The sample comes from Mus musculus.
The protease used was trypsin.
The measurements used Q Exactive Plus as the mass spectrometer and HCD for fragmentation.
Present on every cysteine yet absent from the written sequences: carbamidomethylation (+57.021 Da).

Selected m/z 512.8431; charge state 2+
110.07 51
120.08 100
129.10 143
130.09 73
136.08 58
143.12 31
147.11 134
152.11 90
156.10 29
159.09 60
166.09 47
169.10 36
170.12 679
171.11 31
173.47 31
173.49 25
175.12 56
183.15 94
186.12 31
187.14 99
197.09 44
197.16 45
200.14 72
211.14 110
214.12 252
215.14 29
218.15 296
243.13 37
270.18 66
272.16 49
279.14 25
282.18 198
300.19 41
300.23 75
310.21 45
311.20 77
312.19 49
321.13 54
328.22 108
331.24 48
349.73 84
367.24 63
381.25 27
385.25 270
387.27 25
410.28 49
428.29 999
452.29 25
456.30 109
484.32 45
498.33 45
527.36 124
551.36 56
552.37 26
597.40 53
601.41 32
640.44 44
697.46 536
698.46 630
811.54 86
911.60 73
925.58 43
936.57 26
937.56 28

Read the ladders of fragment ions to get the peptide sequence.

The precursor appears at m/z 512.8431 with charge 2+; its neutral mass is 1023.672 Da.

y ions: C-terminus first, starting mass water plus a proton (19.018):
y1 147.11: +128.09 = K
y2 218.15: +71.04 = A
y3 331.24: +113.09 = L/I
y4 428.29: +97.05 = P
y5 527.36: +99.07 = V
y6 640.44: +113.08 = L/I
y7 697.46: +57.02 = G
y(n) 911.60: +214.14 = possibly L/I + T
The gap from the last y ion to the whole peptide (MH+) is 113.08, which corresponds to L/I

b series, N-terminal residue first, counted from a proton (1.007):
b(n) 328.22: +327.21 = an unread stretch
b(n) 385.25: +57.03 = G
b(n) 498.33: +113.08 = L/I
b(n) 597.40: +99.07 = V

That gives L{214.14}GLVPLAK; these steps do not settle the rest. L is written for L/I.

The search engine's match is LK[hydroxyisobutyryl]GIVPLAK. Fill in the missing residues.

The gap of 214.14 is K[hydroxyisobutyryl], calculated 214.132.
Calculated mass 1023.669 Da; observed 1023.672 Da.

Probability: 0.90
Assignments: y1-H2O = 129.10 | y1-NH3 = 130.09 | int GI-CO = 143.12 | y1 = 147.11 | int GI = 171.11 | int PL-CO = 183.15 | y2-H2O = 200.14 | int PL = 211.14 | y2 = 218.15 | int GIV = 270.18 | int K[hydroxyisobutyryl]G = 272.16 | int PLA = 282.18 | a2 = 300.23 | b2-H2O = 310.21 | b2-NH3 = 311.20 | b2 = 328.22 | y3 = 331.24 | b3-H2O = 367.24 | int VPLA = 381.25 | b3 = 385.25 | y4-H2O = 410.28 | y4 = 428.29 | y8++ = 456.30 | int K[hydroxyisobutyryl]GIV = 484.32 | b4 = 498.33 | y5 = 527.36 | b5 = 597.40 | y6 = 640.44 | y7 = 697.46 | y8 = 911.60